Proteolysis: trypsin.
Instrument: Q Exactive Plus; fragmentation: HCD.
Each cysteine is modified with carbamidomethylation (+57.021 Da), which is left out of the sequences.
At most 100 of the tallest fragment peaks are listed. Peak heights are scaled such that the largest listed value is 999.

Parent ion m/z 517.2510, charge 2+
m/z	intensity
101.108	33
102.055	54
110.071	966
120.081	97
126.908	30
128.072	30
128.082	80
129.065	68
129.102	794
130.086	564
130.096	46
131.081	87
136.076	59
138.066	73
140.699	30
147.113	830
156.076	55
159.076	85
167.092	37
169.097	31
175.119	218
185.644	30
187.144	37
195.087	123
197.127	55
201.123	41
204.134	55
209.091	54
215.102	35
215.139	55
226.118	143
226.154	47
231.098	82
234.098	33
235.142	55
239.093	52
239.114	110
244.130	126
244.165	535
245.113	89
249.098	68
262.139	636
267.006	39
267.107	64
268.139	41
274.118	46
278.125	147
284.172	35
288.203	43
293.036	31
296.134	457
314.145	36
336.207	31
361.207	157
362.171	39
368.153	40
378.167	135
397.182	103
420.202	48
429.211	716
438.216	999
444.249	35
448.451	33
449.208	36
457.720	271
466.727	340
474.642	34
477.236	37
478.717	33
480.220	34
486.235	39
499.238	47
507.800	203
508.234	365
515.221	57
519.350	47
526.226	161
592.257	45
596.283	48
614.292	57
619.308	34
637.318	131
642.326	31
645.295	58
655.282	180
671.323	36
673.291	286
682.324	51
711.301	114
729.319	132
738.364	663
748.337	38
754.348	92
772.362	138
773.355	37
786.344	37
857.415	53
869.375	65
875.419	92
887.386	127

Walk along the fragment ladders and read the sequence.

Precursor m/z = 517.2510, charge = 2+, neutral mass = 1032.487 Da.

y series, C-terminal end first, starting from the mass of water plus a proton (19.018):
y1 147.113: +128.095 = K
y2 262.139: +115.026 = D
y3 361.207: +99.068 = V
y5 637.318: +276.111 = a gap, perhaps E + F
y6 738.364: +101.046 = T
y7 875.419: +137.055 = H
Beyond the last y ion, up to the whole peptide (MH+): 158.08 = a gap, perhaps A + S, or G + T

b-ion series, N-terminus onward, starting at 1.007 (a proton):
b2 159.076: +158.069 = a gap, perhaps A + S, or G + T
b3 296.134: +137.058 = H
b4 397.182: +101.048 = T
b5 526.226: +129.044 = E
b6 673.291: +147.065 = F
b7 772.362: +99.071 = V
b8 887.386: +115.024 = D
Beyond the last b ion, up to the whole peptide (MH+, less water): 128.10 = K

Combined: (158.069 Da)HTEFVDK. These steps give only the mass of each gap.

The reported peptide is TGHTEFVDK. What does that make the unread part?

158.069 = TG (calculated 158.069)
Whole peptide: calculated 1032.488 Da, measured 1032.487.

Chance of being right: 0.99
Ions assigned:
- y1, 147.113
- y2, 262.139
- y3, 361.207
- y5, 637.318
- y6, 738.364
- y7, 875.419
- y7 2+, 438.216
- y8 2+, 466.727
- b2, 159.076
- b3, 296.134
- b4, 397.182
- b5, 526.226
- b6, 673.291
- b7, 772.362
- b8, 887.386
- y1-H2O, 129.102
- y1-NH3, 130.086
- y2-H2O, 244.130
- y2-NH3, 245.113
- y5-H2O, 619.308
- y7-H2O, 857.415
- y7-H2O 2+, 429.211
- y8-H2O 2+, 457.720
- b3-H2O, 278.125
- b6-H2O, 655.282
- b7-H2O, 754.348
- b8-H2O, 869.375
- a2, 131.081
- a3, 268.139
- a6, 645.295
- int GH-CO, 167.092
- int GH, 195.087
- int VD, 215.102
- int TE, 231.098
- int HT, 239.114
- int FVD, 362.171
- int HTE, 368.153
- int TEF, 378.167
- int TEFV, 477.236
- int HTEF, 515.221
- Imm-K, 101.108
- Imm-E, 102.055
- Imm-H, 110.071
- Imm-F, 120.081